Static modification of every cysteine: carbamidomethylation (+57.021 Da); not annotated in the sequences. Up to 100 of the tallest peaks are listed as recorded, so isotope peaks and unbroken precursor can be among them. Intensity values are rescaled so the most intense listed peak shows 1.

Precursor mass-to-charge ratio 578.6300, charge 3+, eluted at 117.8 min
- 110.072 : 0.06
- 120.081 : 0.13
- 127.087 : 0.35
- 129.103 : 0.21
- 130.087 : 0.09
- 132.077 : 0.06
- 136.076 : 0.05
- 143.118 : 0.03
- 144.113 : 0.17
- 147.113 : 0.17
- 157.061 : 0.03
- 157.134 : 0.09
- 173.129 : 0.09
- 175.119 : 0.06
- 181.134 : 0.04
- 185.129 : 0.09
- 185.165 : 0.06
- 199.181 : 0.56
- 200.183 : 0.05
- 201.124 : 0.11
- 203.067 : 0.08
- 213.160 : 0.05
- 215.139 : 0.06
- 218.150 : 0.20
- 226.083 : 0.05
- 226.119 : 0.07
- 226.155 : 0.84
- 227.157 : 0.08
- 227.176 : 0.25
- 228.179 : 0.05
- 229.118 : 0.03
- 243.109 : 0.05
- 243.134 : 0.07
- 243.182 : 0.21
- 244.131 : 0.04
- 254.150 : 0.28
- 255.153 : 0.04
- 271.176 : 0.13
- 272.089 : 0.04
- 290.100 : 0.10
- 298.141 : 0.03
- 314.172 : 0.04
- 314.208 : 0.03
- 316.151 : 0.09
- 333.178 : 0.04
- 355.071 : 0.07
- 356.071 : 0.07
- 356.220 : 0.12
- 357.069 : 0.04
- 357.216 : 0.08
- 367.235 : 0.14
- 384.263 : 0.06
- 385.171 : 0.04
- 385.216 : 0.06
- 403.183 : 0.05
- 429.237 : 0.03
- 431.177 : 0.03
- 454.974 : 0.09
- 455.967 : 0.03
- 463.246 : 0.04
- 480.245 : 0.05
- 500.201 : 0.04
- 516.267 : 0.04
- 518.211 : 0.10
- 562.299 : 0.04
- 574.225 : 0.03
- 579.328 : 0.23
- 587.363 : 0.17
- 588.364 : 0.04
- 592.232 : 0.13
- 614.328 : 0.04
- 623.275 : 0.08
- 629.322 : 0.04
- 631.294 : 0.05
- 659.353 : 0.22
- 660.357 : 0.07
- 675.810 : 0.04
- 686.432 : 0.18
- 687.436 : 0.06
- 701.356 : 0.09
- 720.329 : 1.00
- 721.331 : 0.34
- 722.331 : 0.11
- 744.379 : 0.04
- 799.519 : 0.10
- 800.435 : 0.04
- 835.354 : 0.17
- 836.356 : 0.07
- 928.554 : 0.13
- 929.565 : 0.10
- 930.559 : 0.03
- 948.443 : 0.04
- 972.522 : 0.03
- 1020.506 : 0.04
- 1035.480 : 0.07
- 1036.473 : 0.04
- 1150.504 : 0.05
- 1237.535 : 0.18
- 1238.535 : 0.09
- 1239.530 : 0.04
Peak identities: 147.113 y1 | 463.246 y3 | 623.275 y4 | 720.329 y5 | 835.354 y6 | 948.443 y7 | 1035.480 y8 | 1150.504 y9 | 1237.535 y10 | 675.810 y11^2 | 271.176 b2 | 384.263 b3 | 129.103 y1-H2O | 130.087 y1-NH3 | 254.150 b2-NH3 | 127.087 b2-H2O^2 | 367.235 b3-NH3 | 144.113 a1 | 243.182 a2 | 272.089 internal SDS-H2O | 290.100 internal SDS | 298.141 internal ISD-H2O | 314.208 internal LIS | 316.151 internal ISD | 403.183 internal ISDS | 429.237 internal LISD | 431.177 internal DSLD | 574.225 internal PCCR | 255.153 b2-NH3 isotope | 721.331 y5 isotope | 722.331 y5 2nd isotope | 836.356 y6 isotope | 1238.535 y10 isotope | 1239.530 y10 2nd isotope
Rank 1: (carb)-KVLISDSLDPCCRK (probable); alternatively K(carb)VLISDSLDPCCRK (outside chance)
The fragments leave the site open.
Matched intensity: 42%; Protein match: D-3-phosphoglycerate dehydrogenase (PHGDH, O43175); Neutral mass: 1732.868 Da

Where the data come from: Sample: Homo sapiens. Recorded for this sample: strain: HEK293T; material: cells; method: Q Exactive, data-dependent MS/MS. The enzyme used for digestion was trypsin. Fragmentation technique: HCD.